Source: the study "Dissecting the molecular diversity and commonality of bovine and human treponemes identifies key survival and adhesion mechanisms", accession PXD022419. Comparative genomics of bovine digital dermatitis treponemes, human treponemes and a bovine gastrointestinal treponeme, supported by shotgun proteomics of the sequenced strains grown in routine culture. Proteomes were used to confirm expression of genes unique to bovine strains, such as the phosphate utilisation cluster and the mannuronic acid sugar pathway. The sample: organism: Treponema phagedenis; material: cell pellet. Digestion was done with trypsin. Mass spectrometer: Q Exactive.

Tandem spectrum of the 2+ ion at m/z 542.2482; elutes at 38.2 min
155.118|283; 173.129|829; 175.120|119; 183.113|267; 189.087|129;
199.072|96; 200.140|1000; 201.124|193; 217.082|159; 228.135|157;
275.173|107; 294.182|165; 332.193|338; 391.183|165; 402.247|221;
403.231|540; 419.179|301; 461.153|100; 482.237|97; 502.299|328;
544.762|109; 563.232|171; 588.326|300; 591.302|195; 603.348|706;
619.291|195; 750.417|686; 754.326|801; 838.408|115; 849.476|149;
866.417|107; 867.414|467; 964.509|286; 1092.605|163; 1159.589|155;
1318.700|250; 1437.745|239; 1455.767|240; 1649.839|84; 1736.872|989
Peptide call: DTISEEDFK
Reliability: 90%
Molecular formula: C46H70N10O20 | Precursor error: +4.7 ppm | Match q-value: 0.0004 | Precursor neutral mass: 1082.482 Da | Order taken from the database: D1-T2, S4-D7, F8-K9
Fragment ions:
155.118|283 = unknown; 173.129|829 = unknown; 175.120|119 = unknown; 183.113|267 = unknown; 189.087|129 = a2;
199.072|96 = b2-18; 200.140|1000 = unknown; 201.124|193 = unknown; 217.082|159 = b2; 228.135|157 = unknown;
275.173|107 = unknown; 294.182|165 = y2; 332.193|338 = unknown; 391.183|165 = unknown; 402.247|221 = unknown;
403.231|540 = unknown; 419.179|301 = unknown; 461.153|100 = unknown; 482.237|97 = unknown; 502.299|328 = unknown;
544.762|109 = unknown; 563.232|171 = unknown; 588.326|300 = unknown; 591.302|195 = unknown; 603.348|706 = unknown;
619.291|195 = unknown; 750.417|686 = unknown; 754.326|801 = y6; 838.408|115 = unknown; 849.476|149 = unknown;
866.417|107 = unknown; 867.414|467 = y7; 964.509|286 = unknown; 1092.605|163 = unknown; 1159.589|155 = unknown;
1318.700|250 = unknown; 1437.745|239 = unknown; 1455.767|240 = unknown; 1649.839|84 = unknown; 1736.872|989 = unknown
Probably co-isolated: NISLSGHHPEKDVFTVAGGAK (4+), giving b2 at 228.135, y3 at 275.173, y4 at 332.193, y5 at 403.231, y6 at 502.299, y7 at 603.348, y8 at 750.417, y10 at 964.509, y11 at 1092.605, y13 at 1318.700, y14 at 1455.767, y16 at 1649.839, y17 at 1736.872